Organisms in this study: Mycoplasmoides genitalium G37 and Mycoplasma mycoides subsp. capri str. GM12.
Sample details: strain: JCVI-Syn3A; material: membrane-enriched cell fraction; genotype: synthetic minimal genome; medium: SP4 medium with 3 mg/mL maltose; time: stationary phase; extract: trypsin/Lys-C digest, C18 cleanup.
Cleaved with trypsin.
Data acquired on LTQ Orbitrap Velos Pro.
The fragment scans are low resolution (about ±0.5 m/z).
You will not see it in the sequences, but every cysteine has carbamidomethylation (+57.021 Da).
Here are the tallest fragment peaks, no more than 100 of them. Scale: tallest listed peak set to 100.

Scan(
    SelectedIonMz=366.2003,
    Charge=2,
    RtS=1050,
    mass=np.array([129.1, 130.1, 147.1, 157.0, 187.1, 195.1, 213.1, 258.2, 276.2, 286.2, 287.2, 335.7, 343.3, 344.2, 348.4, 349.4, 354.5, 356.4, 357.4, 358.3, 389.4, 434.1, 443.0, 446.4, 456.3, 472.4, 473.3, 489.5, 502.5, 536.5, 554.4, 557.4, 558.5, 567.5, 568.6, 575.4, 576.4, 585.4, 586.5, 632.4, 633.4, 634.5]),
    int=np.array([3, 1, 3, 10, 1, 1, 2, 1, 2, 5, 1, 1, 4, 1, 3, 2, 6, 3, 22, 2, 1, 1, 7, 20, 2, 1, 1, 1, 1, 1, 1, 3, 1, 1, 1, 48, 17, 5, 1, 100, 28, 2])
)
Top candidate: VGEGIEK (confidence 99%)
Modifications: none | Formula: C31H54N8O12 | Precursor error: -0.1 ppm | Bonds covered: 6 of 6 | Peptide ends: one end was not made by the enzyme
Marked peaks: 147.1 y1, 276.2 y2, 446.4 y4, 575.4 y5, 632.4 y6, 157.0 b2, 286.2 b3, 343.3 b4, 456.3 b5, 585.4 b6, 357.4 p-H2O(2+), 576.4 y5+i, 586.5 b6+i, 633.4 y6+i